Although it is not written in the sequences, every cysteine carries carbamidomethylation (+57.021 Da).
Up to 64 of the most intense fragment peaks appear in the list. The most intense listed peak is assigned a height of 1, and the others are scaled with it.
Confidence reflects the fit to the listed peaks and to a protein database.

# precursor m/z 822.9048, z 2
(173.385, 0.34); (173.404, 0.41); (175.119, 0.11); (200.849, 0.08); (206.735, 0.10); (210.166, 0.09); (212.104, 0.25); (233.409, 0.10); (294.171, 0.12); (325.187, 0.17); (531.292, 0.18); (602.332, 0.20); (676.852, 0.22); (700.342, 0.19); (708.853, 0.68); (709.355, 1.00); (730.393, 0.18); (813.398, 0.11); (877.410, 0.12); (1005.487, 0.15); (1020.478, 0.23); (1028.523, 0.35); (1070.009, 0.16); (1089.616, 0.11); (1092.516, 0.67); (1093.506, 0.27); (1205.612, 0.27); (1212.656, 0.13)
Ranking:
1. IDPNLSQM[+15.9949]QAQIDR (confidence 0.99)
Mods: oxidation on M8
Formula: C67H113N21O25S
Backbone bonds with an ion: 9 of 13
Source protein: SPBc2 prophage-derived glycosyltransferase SunS (sunS1, A0A0D8FWE2)
Residues: 455-468
Observed mass: 1643.795 Da
Order not fixed by the main ion series: I1-D2, P3-N4, Q11-D13
What each peak is: [(175.119, "y1"), (325.187, "int(PNL)"), (531.292, "y4"), (602.332, "y5"), (676.852, "y12-CH4SO²⁺"), (700.342, "y12-NH3²⁺"), (708.853, "y12²⁺"), (709.355, "y12²⁺ 13C"), (730.393, "y6"), (877.410, "y7"), (1005.487, "y8"), (1028.523, "y9-CH4SO"), (1092.516, "y9"), (1205.612, "y10")]

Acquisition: Sample organism: Ferrimicrobium acidiphilum DSM 19497. The sample: run type: fraction series; strain: DSM 19497; material: cells; fraction: basic reverse phase fraction 05. Protease used: trypsin. Peptides were fragmented with HCD and the spectra were recorded on Orbitrap Fusion.